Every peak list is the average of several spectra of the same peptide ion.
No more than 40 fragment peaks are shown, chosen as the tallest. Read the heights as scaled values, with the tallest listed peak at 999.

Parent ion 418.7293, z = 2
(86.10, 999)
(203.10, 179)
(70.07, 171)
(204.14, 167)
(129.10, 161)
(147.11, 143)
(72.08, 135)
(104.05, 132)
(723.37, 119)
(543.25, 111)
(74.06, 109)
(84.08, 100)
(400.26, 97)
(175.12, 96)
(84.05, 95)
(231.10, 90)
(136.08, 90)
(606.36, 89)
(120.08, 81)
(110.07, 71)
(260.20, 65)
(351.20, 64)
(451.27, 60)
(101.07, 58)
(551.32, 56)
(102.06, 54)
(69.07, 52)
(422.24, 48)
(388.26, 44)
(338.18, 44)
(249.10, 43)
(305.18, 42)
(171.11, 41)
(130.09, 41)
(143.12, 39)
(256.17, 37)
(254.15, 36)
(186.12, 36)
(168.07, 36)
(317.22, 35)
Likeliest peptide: TEALAFGK
Estimated confidence: confident, 99%
Theoretical neutral mass: 835.4440 Da; Protein: Glucose-6-phosphate isomerase (pgi, P0A6T1); Location: 428-435; Organism: Escherichia coli; Order taken from the database: T1-E2, A3-L4
Peak assignments: 147.11 is y1, 204.14 is y2, 351.20 is y3, 422.24 is y4, 606.36 is y6, 231.10 is b2, 129.10 is y1-H2O, 130.09 is y1-NH3, 186.12 is y2-H2O, 74.06 is a1, 203.10 is a2, 256.17 is int(ALA), 84.05 is imm E-H2O, 84.08 is imm K-NH3, 86.10 is imm L/I, 102.06 is imm E, 120.08 is imm F

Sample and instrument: The sample under study is from Escherichia coli. The data were collected using HCD fragmentation.